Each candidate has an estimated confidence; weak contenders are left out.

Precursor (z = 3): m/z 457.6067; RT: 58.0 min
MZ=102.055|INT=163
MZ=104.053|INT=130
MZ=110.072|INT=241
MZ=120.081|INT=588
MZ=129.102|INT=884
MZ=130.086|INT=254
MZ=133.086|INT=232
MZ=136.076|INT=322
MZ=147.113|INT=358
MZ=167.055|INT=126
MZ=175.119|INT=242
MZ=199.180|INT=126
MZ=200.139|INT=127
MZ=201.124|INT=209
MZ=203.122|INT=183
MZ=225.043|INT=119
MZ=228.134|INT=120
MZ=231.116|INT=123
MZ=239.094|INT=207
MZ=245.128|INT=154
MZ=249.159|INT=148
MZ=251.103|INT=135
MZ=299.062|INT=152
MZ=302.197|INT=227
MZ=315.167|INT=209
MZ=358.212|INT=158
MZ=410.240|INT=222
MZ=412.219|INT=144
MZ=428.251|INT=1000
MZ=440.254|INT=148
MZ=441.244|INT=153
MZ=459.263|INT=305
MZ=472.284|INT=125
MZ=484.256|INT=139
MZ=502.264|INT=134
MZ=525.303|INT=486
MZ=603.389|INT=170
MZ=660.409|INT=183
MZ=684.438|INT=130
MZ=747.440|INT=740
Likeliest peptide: DAKIPVSGPFLVK (99%)
Formula: C65H107N15O17
Monoisotopic mass: 1369.7969 Da
Mass error: +1.0 ppm
Share of listed intensity explained: 59%
Bonds covered: 7 of 12
Precursor neutral mass: 1369.798 Da
Peak identities: 120.081 [imm. F], 129.102 [y_1-H2O], 130.086 [y_1-NH3], 147.113 [y_1], 200.139 [int AK], 245.128 [int PF], 302.197 [y_5^2], 315.167 [b_3], 358.212 [int PFL], 410.240 [b_4-H2O], 428.251 [b_4], 472.284 [y_9^2], 525.303 [b_5], 603.389 [y_5], 660.409 [y_6], 747.440 [y_7]

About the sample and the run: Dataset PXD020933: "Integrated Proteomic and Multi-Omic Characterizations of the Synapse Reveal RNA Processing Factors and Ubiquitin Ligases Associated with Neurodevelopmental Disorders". The study's record names Homo sapiens and Mus musculus. The study maps the composition of the excitatory synapse by proteomics of postsynaptic density (PSD) preparations from human iPSC-derived induced neurons and third-trimester fetal human cortex. It also maps the interactors of the neurodevelopmental disorder proteins CUL3 and DDX3X by immunoprecipitation from adult mouse cortex, with IgG as control. The sample: strain: hiPSC-derived induced neurons; material: induced neurons; time: 3 weeks; extract: postsynaptic density fraction. The proteins were cleaved with trypsin. Data were collected with HCD fragmentation on Q Exactive.